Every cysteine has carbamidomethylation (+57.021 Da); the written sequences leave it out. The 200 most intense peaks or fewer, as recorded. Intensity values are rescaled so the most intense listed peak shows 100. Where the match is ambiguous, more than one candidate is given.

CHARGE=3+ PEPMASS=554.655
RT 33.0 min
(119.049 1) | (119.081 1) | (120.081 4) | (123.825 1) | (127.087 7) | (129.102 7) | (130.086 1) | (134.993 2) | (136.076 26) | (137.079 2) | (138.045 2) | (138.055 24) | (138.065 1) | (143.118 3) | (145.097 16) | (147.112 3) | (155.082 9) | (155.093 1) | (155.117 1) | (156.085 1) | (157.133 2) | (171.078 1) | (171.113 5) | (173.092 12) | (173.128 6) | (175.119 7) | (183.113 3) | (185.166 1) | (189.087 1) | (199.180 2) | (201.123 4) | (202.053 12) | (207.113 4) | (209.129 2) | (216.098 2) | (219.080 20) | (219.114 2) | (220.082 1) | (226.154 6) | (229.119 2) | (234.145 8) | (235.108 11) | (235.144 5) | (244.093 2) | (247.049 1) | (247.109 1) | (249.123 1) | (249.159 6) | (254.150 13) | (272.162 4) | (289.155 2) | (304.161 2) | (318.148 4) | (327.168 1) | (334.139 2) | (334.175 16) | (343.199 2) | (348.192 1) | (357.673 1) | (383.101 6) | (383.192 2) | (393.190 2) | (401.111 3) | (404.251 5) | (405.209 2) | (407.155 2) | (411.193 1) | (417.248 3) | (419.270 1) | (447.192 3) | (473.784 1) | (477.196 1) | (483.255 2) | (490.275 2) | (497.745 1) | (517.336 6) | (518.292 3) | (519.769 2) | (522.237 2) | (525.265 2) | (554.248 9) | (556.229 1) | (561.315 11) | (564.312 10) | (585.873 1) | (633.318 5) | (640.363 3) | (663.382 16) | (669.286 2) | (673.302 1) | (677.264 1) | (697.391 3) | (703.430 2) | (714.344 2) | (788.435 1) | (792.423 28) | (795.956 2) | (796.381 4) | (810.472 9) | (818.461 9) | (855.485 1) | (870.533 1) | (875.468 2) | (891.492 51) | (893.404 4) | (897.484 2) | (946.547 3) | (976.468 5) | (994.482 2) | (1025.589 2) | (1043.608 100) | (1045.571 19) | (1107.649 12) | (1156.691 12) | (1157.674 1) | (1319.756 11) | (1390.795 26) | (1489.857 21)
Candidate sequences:
- ATVAYIPKDSVIGLSK (99%)
PTMs: none; Elemental formula: C76H128N18O23; Calculated mass: 1660.9400 Da; Matched intensity: 51%; Bonds covered: 13 of 15; Measured neutral mass: 1660.943 Da; Residues the ladder does not order: S10-V11, G13-L14
Ion assignments: 129.102 = y1-H2O | 130.086 = y1-NH3 | 136.076 = imm(Y) | 137.079 = imm(Y) iso1 | 143.118 = int. VA-CO | 145.097 = a2 | 147.112 = y1 | 155.082 = b2-H2O | 156.085 = b2-H2O iso1 | 171.113 = int. VA | 173.092 = b2 | 173.128 = int. TV-CO | 183.113 = int. TV-H2O | 201.123 = int. TV | 207.113 = int. AY-CO | 226.154 = int. PK | 234.145 = y2 | 235.108 = int. AY | 254.150 = b3-H2O | 272.162 = b3 | 334.175 = int. VAY | 343.199 = b4 | 348.192 = int. AYI | 404.251 = y4 | 473.784 = y9++ | 517.336 = y5 | 564.312 = b11-H2O++ | 640.363 = int. PKDSVI | 703.430 = y7 | 795.956 = y15++ | 818.461 = y8 | 946.547 = y9 | 1025.589 = y10-H2O | 1043.608 = y10 | 1156.691 = y11 | 1319.756 = y12 | 1390.795 = y13 | 1489.857 = y14

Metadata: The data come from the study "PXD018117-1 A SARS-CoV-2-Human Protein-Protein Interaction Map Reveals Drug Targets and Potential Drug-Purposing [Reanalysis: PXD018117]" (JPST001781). Peptides were produced with trypsin as the protease. Source instrument: Q Exactive Plus.